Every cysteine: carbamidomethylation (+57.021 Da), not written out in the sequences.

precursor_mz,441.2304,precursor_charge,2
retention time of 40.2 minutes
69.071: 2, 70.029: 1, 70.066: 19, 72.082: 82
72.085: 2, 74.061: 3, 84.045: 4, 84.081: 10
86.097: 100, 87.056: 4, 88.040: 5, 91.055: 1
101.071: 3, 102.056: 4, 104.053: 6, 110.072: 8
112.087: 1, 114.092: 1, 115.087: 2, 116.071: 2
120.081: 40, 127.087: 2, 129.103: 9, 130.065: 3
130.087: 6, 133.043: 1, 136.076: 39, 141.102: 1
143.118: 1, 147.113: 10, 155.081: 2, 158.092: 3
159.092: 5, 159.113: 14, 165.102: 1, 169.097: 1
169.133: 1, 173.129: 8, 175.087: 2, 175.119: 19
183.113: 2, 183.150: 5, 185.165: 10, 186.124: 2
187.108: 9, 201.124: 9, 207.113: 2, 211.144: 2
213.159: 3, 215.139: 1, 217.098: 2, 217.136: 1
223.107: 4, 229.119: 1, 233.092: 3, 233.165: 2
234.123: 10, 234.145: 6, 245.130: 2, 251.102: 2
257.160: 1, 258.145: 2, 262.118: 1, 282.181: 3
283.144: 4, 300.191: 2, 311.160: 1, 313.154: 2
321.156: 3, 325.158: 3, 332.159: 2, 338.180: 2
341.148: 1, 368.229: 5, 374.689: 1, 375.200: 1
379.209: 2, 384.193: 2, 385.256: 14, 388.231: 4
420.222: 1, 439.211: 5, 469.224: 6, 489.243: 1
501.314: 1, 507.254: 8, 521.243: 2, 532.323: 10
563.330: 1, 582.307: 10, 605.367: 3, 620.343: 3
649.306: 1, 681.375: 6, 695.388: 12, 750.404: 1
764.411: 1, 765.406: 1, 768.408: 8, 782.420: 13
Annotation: imm. L/I (86.097), imm. F (120.081), a2 (234.123), y1 (147.113), imm. K-NH3 (84.081), y1-H2O (129.103), y4 (507.254), y1-NH3 (130.087), y2 (234.145), imm. W (159.092), a1 (87.056), y5 (620.343), y4-H2O^2 (245.130), y3 (420.222), b2 (262.118), b3 (375.200), y4-H2O (489.243)
Top hit: NFISWSK
Reliability: 95%
Molecular formula: C42H60N10O11
Error: +2.2 ppm
Share of listed intensity explained: 33%
Precursor neutral mass: 880.446 Da
Residues whose order the peaks leave open: N1-F2
Probable second peptide in the scan: VSYFPIR, 2+, precursor 441.25. Ions: y1 (175.119), b2 (187.108), y3 (385.256), y4 (532.323), y5 (695.388), y6 (782.420)

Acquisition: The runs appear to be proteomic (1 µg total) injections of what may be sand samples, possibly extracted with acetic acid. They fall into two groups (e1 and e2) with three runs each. Apparently 1 µg total protein injected on a Q Exactive with a 12 cm column at room temperature; acetic acid may have been used in extraction. Protein digestion was performed with trypsin. Fragmentation used: HCD.